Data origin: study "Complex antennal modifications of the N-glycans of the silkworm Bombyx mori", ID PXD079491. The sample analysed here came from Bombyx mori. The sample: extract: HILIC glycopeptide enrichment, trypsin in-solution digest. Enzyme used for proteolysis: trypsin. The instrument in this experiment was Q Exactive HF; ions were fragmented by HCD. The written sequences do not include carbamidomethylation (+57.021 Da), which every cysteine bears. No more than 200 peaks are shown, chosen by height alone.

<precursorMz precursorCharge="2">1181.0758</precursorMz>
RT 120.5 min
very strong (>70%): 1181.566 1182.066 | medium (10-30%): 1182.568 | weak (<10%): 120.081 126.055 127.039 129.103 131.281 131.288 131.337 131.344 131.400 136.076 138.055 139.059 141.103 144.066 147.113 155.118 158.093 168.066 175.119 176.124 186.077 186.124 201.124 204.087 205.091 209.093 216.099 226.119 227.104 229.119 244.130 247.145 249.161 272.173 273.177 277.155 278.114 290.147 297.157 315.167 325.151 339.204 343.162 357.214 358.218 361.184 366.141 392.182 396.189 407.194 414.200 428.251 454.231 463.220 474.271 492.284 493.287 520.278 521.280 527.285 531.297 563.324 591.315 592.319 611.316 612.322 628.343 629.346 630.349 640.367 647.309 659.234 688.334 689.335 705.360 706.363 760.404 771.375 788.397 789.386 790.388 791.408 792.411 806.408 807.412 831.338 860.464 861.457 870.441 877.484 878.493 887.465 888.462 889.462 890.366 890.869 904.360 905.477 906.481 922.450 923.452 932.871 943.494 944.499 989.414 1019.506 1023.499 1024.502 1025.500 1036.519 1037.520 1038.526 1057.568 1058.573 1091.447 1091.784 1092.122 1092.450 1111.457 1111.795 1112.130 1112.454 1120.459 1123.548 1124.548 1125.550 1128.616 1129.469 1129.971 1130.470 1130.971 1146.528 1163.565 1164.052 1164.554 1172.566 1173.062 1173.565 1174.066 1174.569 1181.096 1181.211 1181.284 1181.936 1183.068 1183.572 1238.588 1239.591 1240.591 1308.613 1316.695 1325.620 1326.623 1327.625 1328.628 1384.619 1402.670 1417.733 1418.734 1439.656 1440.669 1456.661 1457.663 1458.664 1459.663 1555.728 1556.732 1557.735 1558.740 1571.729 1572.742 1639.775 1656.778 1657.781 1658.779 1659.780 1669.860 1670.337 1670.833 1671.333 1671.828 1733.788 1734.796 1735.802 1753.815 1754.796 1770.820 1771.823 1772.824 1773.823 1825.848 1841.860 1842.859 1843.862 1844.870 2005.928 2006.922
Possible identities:
  KDLYANTVMSGGTTMYPGIADR, 99%
Modified residues: none
Chemical formula: C101H161N27O34S2
Theoretical neutral mass: 2360.1141 Da
Intensity explained: 24%
Backbone bonds with an ion: 18 of 21
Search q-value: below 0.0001
Protein's organism: Bombyx mori
Precursor neutral mass: 2360.137 Da
Order not fixed by the main ion series: K1-D2, P17-G18
Peak annotations:
175.119	y1
290.147	y2
361.184	y3
474.271	y4
628.343	y6
791.408	y7
922.450	y8
1023.499	y9
1124.548	y10
1238.588	y12
1325.620	y13
1456.661	y14
1555.728	y15
1656.778	y16
1770.820	y17
1841.860	y18
244.130	b2
357.214	b3
520.278	b4
591.315	b5
705.360	b6
806.408	b7
905.477	b8
1036.519	b9
1123.548	b10
1733.788	b16
158.093	y1-NH3
611.316	y6-NH3
1163.565	y11-H2O
226.119	b2-H2O
227.104	b2-NH3
339.204	b3-H2O
688.334	b6-NH3
788.397	b7-H2O
789.386	b7-NH3
887.465	b8-H2O
492.284	a4
563.324	a5
877.484	a8
216.099	int. GGT
297.157	int. NTV-H2O
315.167	int. NTV
392.182	int. DLY
454.231	int. PGIAD
463.220	int. DLYA
136.076	immonium Y
176.124	y1 13C
358.218	b3 13C
493.287	a4 13C
521.280	b4 13C
592.319	b5 13C
612.322	y6-NH3 13C
629.346	y6 13C
630.349	y6 13C2
689.335	b6-NH3 13C
706.363	b6 13C
790.388	b7-NH3 13C
792.411	y7 13C
807.412	b7 13C
878.493	a8 13C
906.481	b8 13C
923.452	y8 13C
1024.502	y9 13C
1025.500	y9 13C2
1037.520	b9 13C
1038.526	b9 13C2
1125.550	y10 13C
1239.591	y12 13C
1240.591	y12 13C2
1326.623	y13 13C
1327.625	y13 13C2
1328.628	y13 13C3
1457.663	y14 13C
1458.664	y14 13C2
1459.663	y14 13C3